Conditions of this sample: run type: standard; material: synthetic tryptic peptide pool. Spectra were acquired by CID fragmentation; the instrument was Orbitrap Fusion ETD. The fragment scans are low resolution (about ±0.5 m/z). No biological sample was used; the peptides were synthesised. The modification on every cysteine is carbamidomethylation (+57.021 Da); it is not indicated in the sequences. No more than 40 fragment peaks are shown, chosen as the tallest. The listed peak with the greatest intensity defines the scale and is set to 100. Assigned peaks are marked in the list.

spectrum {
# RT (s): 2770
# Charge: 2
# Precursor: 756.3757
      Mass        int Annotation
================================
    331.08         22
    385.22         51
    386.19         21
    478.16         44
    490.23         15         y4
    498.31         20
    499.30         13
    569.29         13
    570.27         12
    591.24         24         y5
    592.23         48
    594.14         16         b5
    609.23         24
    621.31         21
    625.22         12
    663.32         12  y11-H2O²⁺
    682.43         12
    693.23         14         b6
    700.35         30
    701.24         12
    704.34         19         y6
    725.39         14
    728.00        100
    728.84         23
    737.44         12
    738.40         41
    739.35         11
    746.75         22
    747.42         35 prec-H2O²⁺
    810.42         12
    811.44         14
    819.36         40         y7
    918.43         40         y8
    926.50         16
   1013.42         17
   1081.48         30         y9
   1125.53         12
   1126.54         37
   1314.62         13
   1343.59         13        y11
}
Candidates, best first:
  PADFYVDLTSIDR | 0.99
Modifications: none
Error: +4.3 ppm
Bonds covered: 7 of 12
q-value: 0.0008